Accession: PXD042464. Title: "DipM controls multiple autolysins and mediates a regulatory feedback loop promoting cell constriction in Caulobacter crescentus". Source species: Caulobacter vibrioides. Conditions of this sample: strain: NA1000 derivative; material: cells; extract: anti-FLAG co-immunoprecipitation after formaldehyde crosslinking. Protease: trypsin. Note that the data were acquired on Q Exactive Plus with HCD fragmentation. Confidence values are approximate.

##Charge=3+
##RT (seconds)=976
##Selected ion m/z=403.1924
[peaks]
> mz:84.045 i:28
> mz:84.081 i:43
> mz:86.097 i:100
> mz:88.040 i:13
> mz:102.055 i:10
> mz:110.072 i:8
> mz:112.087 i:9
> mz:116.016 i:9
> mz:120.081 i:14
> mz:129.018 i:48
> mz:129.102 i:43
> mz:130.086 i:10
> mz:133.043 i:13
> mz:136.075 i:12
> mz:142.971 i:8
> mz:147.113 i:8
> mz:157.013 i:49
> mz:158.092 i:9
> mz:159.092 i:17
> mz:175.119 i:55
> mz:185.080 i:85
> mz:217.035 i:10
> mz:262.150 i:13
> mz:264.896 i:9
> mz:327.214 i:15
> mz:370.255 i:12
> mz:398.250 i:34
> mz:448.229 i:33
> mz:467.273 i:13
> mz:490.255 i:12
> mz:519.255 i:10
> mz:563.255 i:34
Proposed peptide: RLGASC(+57.02)DWSR - 0.99
Mods: carbamidomethylation on C6
Formula: C49H78N18O16S
Theoretical neutral mass: 1206.5564 Da
Intensity explained: 47%
Bond coverage: 6 of 9
Protein match: Valine--tRNA ligase (valS, Q9A8N3)
Position in protein: 132-141
Species: Caulobacter vibrioides
Residues whose order the peaks leave open: R1-G3, S5-C6
Marked peaks:
175.119,y1
262.150,y2
448.229,y3
563.255,y4
327.214,b3
398.250,b4
158.092,y1-NH3
467.273,b5-H2O
370.255,a4
86.097,immonium L/I
88.040,immonium D
112.087,immonium R-NH3
133.043,immonium C(cam)
159.092,immonium W